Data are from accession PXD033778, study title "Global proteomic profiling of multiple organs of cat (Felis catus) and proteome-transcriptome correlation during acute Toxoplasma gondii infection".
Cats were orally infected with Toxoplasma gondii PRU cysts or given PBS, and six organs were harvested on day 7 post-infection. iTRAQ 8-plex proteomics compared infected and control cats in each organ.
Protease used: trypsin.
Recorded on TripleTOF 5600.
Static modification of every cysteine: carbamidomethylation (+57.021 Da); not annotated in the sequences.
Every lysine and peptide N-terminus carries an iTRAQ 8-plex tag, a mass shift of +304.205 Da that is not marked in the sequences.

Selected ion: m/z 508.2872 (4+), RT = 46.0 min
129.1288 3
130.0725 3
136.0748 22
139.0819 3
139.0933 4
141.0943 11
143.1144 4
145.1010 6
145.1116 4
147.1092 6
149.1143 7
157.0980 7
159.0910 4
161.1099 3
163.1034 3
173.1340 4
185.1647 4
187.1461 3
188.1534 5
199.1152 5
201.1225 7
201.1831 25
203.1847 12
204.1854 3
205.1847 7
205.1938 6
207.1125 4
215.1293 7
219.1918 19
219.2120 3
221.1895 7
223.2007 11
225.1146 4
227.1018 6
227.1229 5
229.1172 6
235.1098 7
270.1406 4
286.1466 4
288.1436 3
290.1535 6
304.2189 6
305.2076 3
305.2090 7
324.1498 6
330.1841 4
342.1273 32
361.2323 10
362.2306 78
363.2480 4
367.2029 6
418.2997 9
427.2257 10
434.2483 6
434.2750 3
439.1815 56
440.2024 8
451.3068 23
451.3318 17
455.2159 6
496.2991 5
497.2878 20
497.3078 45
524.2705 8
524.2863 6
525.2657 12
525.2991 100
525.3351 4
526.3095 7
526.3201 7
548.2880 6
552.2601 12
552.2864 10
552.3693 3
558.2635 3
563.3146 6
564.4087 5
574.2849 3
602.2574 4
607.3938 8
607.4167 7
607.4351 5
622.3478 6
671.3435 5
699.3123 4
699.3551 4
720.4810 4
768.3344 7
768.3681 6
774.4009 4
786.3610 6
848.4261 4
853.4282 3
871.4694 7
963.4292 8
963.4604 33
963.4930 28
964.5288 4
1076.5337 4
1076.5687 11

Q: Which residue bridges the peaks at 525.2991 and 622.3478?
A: They sit 97.0487 apart, and that matches proline (P) (residue mass 97.0528).

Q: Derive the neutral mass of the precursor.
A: It comes to 2029.120 Da, via (m/z − 1.00728) × 4.

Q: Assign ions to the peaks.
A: 607.42 = y3, 720.48 = y4, 362.23 = b1, 525.30 = b2, 622.35 = b3, 963.46 = b6, 1076.57 = b7, 525.34 = y7-H2O++, 497.31 = a2, 342.13 = int PED, 439.18 = int PPED, 552.26 = int PPEDI, 136.07 = imm(Y), 305.21 = whole tag

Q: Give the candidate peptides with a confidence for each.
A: GYPPEDIFSLVGK
Estimated probability: 0.99

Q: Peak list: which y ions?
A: y3 and y4.

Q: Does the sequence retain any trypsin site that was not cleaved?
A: No site was missed.

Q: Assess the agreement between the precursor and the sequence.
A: Calc. m/z 508.2909, error -7.3 ppm.